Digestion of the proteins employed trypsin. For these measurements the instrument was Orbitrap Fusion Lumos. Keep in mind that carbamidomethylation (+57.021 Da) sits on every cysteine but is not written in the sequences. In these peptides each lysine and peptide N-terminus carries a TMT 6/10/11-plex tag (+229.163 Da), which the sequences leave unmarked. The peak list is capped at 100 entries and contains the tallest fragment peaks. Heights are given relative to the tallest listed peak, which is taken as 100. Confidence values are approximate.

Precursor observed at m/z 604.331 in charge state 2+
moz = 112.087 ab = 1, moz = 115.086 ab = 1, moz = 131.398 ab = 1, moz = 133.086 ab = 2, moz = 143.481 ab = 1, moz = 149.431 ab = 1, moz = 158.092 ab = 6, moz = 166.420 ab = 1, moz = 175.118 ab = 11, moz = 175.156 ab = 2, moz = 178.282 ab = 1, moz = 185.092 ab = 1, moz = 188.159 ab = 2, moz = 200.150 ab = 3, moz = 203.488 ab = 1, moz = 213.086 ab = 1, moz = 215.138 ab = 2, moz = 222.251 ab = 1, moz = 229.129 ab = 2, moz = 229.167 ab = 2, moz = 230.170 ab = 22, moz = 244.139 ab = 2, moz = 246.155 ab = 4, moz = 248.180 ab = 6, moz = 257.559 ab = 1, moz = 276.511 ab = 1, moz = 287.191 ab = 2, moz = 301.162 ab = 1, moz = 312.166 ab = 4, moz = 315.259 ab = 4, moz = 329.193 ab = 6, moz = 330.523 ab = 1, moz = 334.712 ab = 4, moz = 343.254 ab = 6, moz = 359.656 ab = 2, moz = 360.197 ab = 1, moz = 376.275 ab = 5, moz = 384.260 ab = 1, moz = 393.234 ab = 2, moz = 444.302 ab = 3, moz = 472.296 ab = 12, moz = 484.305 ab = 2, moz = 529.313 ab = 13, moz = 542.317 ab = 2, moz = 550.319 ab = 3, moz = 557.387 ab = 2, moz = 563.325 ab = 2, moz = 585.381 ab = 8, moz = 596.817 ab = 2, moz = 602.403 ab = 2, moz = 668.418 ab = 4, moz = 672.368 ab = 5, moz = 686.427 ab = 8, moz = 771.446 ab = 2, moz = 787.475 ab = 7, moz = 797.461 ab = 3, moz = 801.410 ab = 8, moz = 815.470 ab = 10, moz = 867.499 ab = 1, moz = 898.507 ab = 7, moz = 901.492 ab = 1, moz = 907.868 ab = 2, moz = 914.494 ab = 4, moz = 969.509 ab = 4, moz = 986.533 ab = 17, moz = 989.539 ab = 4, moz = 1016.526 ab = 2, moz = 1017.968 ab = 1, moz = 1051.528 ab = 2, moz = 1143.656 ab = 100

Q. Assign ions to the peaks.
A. [(175.12, "y1"), (246.16, "y2"), (343.25, "b1"), (472.30, "b2"), (585.38, "b3"), (686.43, "b4"), (815.47, "b5"), (158.09, "y1-NH3"), (229.13, "y2-NH3"), (329.19, "y3-CH4SO"), (672.37, "y6-CH4SO"), (801.41, "y7-CH4SO"), (668.42, "b4-H2O"), (797.46, "b5-H2O"), (898.51, "b6-CH4SO"), (315.26, "a1"), (444.30, "a2"), (557.39, "a3"), (787.48, "a5"), (112.09, "imm R-NH3"), (230.17, "intact tag")]

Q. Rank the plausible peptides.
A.
  LELTEM[Oxidation]AR, 99%

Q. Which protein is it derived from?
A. Calbindin (Calb1, P12658), residues 162 to 169.

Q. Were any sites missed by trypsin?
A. There are none.

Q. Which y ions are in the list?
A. y1 and y2.